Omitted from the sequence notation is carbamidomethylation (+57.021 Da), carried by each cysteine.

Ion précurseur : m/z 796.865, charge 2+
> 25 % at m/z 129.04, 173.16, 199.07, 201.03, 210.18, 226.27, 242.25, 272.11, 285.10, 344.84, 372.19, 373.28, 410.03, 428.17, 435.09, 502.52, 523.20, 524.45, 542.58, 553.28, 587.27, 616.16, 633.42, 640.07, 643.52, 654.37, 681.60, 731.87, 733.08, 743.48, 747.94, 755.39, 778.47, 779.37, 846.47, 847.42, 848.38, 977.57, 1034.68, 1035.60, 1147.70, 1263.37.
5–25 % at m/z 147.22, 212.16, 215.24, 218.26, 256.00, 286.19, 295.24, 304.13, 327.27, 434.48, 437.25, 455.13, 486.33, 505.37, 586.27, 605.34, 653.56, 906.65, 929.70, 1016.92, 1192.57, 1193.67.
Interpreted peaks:
y1-H2O	129.04
y1	147.22
y3	372.19
b5-H2O	428.17
b7	616.16
y8	846.47
y9	977.57
y10	1034.68
y10 isotope	1035.60
y11	1147.70
Leading candidate: EGGSDLGMSGNSEPKK
Certainty: high
PTMs: none
Monoisotopic mass: 1591.7148 Da
Intensity explained: 22%
Bonds covered: 6 of 15

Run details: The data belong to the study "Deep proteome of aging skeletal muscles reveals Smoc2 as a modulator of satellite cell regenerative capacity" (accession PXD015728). The sample was prepared from Homo sapiens. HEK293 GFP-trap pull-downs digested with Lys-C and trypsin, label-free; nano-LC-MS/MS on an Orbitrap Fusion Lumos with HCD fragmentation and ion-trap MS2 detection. Digestion protease: trypsin. Spectra were acquired on Orbitrap Fusion Lumos. MS2 resolution: low (0.5 m/z tolerance).